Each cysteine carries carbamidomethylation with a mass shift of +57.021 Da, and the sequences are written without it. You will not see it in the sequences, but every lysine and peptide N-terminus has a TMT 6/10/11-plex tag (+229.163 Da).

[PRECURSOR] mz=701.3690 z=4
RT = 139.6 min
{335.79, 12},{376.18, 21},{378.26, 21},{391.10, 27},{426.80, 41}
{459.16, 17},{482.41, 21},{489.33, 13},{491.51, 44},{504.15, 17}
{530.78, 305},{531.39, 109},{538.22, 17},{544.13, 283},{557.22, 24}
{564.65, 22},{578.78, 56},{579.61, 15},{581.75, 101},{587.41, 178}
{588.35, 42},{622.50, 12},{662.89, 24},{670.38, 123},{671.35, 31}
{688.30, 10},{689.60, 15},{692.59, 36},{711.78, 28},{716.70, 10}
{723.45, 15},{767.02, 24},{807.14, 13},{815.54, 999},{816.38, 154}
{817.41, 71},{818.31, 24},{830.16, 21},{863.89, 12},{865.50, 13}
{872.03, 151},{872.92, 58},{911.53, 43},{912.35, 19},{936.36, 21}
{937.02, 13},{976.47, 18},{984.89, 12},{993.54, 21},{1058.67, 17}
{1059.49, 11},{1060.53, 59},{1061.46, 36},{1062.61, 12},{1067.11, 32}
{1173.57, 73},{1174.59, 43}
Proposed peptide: GAQAIFNELPCEYVEPHELK
Reliability: almost certain, 99%
Other possibilities: none close
Chemical formula: C121[13C]8H198N28[15N]2O37S | Calculated monoisotopic mass: 2801.4464 Da | Precursor mass error: +0.2 ppm | Residues the ladder does not order: G1-A4, C11-V14, H17-L19
Peaks accounted for: 815.54 = y11^2, 530.78 = b8^2, 544.13 = y11^3, 587.41 = b9^2, 872.03 = y12^2, 670.38 = b5, 581.75 = y12^3, 1173.57 = b9, 1060.53 = b8, 911.53 = b14^2, 1174.59 = b9 13C, 426.80 = y5^2, 1061.46 = b8 13C, 1067.11 = y15^2, 671.35 = b5 13C, 557.22 = b4, 767.02 = y10^2, 936.36 = y13^2, 376.18 = y1, 378.26 = y4^2, 993.54 = y14^2

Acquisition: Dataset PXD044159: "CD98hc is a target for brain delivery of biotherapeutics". In terms of species, the sample is from Homo sapiens. The protease used was trypsin. Fragmentation was carried out by CID, with Orbitrap Fusion as the instrument. Low-resolution MS/MS; allow 0.5 m/z on fragment masses.